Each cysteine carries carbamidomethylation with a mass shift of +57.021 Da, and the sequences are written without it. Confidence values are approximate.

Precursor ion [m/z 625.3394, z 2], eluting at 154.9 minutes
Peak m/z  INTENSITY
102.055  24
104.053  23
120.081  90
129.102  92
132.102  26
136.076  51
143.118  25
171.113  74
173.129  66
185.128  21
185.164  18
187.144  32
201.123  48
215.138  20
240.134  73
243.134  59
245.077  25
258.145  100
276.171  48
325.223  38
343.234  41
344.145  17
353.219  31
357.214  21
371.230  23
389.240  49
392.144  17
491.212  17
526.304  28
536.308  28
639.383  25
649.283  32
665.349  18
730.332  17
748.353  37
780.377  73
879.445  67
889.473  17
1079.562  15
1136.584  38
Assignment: LGSLVDEFKEL
How sure: near certain, 99%
Modifications: none | Formula: C57H92N12O19 | Theoretical neutral mass: 1248.6602 Da | Intensity explained: 71% | Bonds covered: 9 of 10 | Source protein: X-ray repair cross-complementing protein 6 (XRCC6, P12956) | Taxon: Homo sapiens | Order not shown by the fragments: K9-E10
Assignments:
mz,ion
132.102,y1
389.240,y3
536.308,y4
665.349,y5
780.377,y6
879.445,y7
1079.562,y9
1136.584,y10
171.113,b2
258.145,b3
371.230,b4
243.134,y2-18
240.134,b3-18
353.219,b4-18
143.118,a2
343.234,a4
173.129,internal-SL-28
201.123,internal-SL
245.077,internal-DE
276.171,internal-FK
344.145,internal-VDE
357.214,internal-GSLV
392.144,internal-DEF
491.212,internal-VDEF
102.055,imm. E
120.081,imm. F

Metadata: Sample source (organism): Homo sapiens. Fragmentation | HCD.